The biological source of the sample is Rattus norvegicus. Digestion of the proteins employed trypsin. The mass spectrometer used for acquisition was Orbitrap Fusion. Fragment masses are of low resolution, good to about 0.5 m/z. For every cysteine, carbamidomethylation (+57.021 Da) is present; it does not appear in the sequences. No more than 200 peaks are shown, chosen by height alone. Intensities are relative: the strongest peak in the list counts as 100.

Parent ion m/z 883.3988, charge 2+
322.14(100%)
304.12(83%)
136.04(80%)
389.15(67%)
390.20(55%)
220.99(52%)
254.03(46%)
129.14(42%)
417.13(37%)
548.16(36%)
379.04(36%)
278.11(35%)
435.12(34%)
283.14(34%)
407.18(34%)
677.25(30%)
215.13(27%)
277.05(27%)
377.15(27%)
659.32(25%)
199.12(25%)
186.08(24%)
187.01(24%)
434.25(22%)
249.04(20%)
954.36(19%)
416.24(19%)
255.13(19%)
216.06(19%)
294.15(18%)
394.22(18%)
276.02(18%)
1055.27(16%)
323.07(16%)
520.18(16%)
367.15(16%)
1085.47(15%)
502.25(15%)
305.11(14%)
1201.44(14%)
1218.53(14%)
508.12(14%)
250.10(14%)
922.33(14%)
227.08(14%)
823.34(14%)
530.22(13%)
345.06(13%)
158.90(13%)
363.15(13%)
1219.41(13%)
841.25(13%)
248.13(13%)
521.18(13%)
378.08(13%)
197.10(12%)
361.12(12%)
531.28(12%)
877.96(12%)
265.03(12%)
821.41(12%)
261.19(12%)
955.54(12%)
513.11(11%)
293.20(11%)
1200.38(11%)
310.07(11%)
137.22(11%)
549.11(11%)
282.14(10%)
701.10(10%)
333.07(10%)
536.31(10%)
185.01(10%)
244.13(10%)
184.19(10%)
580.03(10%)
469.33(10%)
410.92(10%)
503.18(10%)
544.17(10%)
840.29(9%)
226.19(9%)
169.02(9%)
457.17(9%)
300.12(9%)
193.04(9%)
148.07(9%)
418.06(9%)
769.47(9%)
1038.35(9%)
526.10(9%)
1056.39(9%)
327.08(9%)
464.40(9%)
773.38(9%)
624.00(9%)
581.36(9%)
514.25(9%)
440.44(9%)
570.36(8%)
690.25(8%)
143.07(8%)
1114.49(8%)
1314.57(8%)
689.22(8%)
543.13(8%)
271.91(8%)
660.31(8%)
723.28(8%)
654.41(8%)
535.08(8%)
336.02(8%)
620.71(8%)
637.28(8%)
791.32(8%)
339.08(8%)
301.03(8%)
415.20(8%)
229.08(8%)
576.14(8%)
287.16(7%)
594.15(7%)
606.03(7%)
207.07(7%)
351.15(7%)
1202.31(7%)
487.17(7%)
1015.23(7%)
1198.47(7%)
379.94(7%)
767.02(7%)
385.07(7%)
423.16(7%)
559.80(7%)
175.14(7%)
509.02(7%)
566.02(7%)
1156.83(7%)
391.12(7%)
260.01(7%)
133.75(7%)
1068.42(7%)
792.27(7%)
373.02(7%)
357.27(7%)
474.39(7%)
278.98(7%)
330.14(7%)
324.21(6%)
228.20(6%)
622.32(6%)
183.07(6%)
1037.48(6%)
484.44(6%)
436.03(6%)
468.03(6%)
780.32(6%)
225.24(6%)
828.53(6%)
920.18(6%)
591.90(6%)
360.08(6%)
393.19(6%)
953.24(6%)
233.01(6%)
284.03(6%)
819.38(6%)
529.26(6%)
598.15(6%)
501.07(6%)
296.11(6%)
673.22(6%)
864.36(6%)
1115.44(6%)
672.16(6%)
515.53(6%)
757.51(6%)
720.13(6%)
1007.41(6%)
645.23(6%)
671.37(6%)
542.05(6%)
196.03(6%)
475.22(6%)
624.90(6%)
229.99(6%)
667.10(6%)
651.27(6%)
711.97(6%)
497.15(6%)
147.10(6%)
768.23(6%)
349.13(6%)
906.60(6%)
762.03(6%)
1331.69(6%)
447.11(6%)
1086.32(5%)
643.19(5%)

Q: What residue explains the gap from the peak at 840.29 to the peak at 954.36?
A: Gap 114.07: asparagine (N), residue mass 114.04.

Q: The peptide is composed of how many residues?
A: It has 15 residues.

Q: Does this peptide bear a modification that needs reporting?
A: No, none to report.

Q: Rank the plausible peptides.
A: YGTLIYTNYENGKDD (very strong)

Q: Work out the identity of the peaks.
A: y2 at 249.04 | y3 at 377.15 | y4 at 434.25 | y5 at 548.16 | y6 at 677.25 | y7 at 840.29 | y8 at 954.36 | y9 at 1055.27 | y13 2+ at 773.38 | b2 at 220.99 | b3 at 322.14 | b4 at 435.12 | y3-NH3 at 360.08 | y9-H2O at 1037.48 | y9-NH3 at 1038.35 | b3-H2O at 304.12 | b4-H2O at 417.13 | b11-H2O at 1314.57 | a2 at 193.04 | a3 at 294.15 | a4 at 407.18 | b5-H2O or y5-H2O at 530.22 | y10-NH3 or b10-NH3 at 1201.44 | b10 or y10 at 1218.53 | b4-H2O isotope at 418.06 | b4 isotope at 436.03 | y5 isotope at 549.11 | y8 isotope at 955.54 | y9 isotope at 1056.39

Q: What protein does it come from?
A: Glutathione S-transferase P (Gstp1, P04906), residues 104 to 118.

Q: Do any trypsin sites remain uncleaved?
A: 1, namely after K13.

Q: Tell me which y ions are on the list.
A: y2, y3, y4, y5, y6, y7, y8, y9 and y13.